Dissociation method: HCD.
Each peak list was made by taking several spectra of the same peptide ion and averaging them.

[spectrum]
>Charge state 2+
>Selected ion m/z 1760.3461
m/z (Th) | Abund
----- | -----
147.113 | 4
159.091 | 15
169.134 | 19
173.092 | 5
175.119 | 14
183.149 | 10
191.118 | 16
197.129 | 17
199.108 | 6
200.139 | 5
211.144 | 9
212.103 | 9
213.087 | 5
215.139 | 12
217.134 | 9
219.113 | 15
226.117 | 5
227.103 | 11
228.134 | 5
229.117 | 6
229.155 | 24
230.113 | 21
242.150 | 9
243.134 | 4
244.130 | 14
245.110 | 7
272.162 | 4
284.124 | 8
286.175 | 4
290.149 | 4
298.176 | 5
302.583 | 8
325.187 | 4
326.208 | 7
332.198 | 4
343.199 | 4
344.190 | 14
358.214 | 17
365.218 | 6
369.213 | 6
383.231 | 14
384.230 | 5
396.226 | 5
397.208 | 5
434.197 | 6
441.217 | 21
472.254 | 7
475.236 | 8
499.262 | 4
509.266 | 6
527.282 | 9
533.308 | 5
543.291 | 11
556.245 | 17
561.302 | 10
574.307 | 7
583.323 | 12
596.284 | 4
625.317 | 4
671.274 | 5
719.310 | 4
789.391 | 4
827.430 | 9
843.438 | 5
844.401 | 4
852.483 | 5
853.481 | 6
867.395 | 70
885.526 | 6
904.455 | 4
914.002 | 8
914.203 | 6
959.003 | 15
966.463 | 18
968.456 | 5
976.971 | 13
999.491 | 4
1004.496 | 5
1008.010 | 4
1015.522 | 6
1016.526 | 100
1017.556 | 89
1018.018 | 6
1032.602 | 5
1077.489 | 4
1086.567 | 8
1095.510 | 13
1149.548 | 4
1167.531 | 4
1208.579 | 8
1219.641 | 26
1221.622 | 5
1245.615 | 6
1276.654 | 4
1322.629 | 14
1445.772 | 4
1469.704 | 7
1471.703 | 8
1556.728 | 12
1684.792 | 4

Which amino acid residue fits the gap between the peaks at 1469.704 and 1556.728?
The match is serine (S): gap 87.024, residue mass 87.032.

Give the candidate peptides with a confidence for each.
PVFMVNTNTW[+15.9949]QTSLSLQSFNLEVPVDDHER (0.99)

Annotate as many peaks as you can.
immonium W = 159.091 | a2 = 169.134 | y1 = 175.119 | b2 = 197.129 | b3 = 344.190 | y3 = 441.217 | b4 = 475.236 | y4 = 556.245 | b5 = 574.307 | y5 = 671.274 | b7 = 789.391 | y7 = 867.395 | y8 = 966.463 | y17 2+ = 999.491 | b9 = 1004.496 | y9-H2O = 1077.489 | y9 = 1095.510 | y10 = 1208.579 | y11 = 1322.629 | y12 = 1469.704 | y13 = 1556.728 | y14 = 1684.792

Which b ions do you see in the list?
b2, b3, b4, b5, b7 and b9.

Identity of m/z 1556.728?
m/z 1556.728 represents y13, namely the last 13 residues (SFNLEVPVDDHER), charge 1+.

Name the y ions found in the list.
y1, y3, y4, y5, y7, y8, y9, y10, y11, y12, y13, y14 and y17.